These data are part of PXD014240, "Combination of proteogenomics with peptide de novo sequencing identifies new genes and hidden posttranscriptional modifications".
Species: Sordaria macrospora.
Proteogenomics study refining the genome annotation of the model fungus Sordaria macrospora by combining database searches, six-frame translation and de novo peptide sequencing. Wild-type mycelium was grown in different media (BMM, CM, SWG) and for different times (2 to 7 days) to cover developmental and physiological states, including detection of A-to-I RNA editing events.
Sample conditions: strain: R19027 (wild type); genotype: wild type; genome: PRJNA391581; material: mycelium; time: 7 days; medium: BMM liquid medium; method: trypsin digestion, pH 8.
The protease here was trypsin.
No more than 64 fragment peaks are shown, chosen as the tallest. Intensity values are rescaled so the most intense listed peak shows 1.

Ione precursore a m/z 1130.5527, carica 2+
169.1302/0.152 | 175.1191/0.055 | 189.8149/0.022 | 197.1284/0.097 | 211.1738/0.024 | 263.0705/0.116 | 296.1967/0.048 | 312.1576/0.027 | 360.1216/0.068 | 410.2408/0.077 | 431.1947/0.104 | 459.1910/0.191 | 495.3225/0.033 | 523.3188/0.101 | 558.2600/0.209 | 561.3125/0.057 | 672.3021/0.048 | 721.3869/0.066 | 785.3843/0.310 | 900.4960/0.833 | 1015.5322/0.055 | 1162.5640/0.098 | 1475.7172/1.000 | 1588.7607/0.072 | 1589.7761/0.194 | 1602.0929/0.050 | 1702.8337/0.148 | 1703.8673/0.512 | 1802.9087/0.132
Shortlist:
* M[Oxidation]DPVVNLPSEFDPLEC[Carbamidomethyl]ILR (prob. 0.99)
Modified residues: oxidation on M1 and carbamidomethylation on C16
Formula: C99H158N24O32S2
Calculated monoisotopic mass: 2259.0915 Da
Precursor error: -0.3 ppm
Explained intensity: 72%
Neutral mass: 2259.091 Da
Peaks accounted for:
169.1302/0.152 ? | 175.1191/0.055 y1 | 189.8149/0.022 ? | 197.1284/0.097 PV internal | 211.1738/0.024 ? | 263.0705/0.116 b2 | 296.1967/0.048 PVV internal | 312.1576/0.027 DPV internal | 360.1216/0.068 b3 | 410.2408/0.077 PVVN internal | 431.1947/0.104 a4 | 459.1910/0.191 b4 | 495.3225/0.033 ? | 523.3188/0.101 ? | 558.2600/0.209 b5 | 561.3125/0.057 y4 | 672.3021/0.048 b6 | 721.3869/0.066 b7-CH4SO | 785.3843/0.310 b7 | 900.4960/0.833 y7 | 1015.5322/0.055 y8 | 1162.5640/0.098 ? | 1475.7172/1.000 y12 | 1588.7607/0.072 ? | 1589.7761/0.194 ? | 1602.0929/0.050 ? | 1702.8337/0.148 y14 | 1703.8673/0.512 ? | 1802.9087/0.132 ?